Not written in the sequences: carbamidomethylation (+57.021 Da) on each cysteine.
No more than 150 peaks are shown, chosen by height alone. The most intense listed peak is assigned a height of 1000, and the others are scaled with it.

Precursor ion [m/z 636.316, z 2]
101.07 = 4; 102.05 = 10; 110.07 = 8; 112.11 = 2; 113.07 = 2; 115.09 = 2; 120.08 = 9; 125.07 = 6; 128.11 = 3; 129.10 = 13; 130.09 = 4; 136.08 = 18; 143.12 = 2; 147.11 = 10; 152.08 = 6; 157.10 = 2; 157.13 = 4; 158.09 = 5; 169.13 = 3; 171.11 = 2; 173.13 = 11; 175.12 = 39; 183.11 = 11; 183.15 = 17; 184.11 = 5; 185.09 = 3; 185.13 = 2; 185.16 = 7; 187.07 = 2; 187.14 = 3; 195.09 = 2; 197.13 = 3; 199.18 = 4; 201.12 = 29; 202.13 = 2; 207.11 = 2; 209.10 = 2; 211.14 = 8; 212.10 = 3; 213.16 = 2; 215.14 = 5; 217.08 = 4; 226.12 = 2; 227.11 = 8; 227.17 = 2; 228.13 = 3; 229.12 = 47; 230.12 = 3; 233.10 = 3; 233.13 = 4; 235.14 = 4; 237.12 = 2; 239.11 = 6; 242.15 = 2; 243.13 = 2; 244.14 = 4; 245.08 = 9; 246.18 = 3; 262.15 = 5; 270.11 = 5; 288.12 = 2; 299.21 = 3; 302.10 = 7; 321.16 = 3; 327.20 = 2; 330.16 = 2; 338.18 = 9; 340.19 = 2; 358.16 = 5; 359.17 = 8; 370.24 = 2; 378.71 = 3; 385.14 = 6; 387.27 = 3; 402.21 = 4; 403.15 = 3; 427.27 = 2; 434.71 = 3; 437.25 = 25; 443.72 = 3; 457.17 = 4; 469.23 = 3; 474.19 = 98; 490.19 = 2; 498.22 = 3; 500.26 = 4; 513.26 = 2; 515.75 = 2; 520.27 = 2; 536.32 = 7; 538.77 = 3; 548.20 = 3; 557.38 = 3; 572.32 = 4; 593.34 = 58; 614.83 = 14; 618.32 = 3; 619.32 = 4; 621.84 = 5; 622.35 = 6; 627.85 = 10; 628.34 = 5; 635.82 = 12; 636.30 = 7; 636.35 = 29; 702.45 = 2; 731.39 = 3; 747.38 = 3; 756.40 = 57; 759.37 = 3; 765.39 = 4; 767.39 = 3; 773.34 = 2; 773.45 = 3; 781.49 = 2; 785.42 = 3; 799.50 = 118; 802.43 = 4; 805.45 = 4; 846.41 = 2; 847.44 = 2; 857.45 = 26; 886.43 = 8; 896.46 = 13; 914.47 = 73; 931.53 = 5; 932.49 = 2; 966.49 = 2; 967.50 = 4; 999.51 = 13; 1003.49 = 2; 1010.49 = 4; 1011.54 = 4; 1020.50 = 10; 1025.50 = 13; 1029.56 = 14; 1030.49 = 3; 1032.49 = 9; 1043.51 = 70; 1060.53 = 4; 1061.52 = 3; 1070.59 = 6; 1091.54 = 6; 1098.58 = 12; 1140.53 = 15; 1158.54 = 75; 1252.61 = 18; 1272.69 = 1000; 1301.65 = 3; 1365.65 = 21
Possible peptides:
1. IDEGTYGVVYR - 0.99
Monoisotopic mass: 1270.6194 Da
Explained intensity: 26%
Cleavages seen: 10 of 10
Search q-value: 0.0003
Measured neutral mass: 1270.617 Da
Order not fixed by the main ion series: none
Peaks accounted for: Imm-E = 102.05, Imm-Y = 136.08, y1-NH3 = 158.09, y1 = 175.12, a2 = 201.12, a2 isotope = 202.13, b2 = 229.12, b2 isotope = 230.12, internal-EGT-H2O = 270.11, internal-EGT = 288.12, internal-DEG = 302.10, y2-NH3 = 321.16, a3 = 330.16, y2 = 338.18, b3 = 358.16, y6++ = 378.71, internal-DEGT = 403.15, y3 = 437.25, b5-H2O = 498.22, y9-H2O++ = 513.26, y4 = 536.32, y5 = 593.34, y6 = 756.40, y7 = 857.45, y8-H2O = 896.46, y8 = 914.47, y9-H2O = 1025.50, y9 = 1043.51, y10-H2O = 1140.53, y10 = 1158.54

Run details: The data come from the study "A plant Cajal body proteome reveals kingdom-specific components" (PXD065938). This one is from Nicotiana benthamiana. Experimental condition: material: leaf nuclear fractions and isolated Cajal bodies; extract: fluorescence-activated sorted nuclei and particles, crosslink reversed; method: label-free, Orbitrap Exploris 480, top20 HCD; pooled peak list. The proteins underwent trypsin digestion. Fragment m/z values are singly charged equivalents where a charge could be assigned, and as recorded otherwise.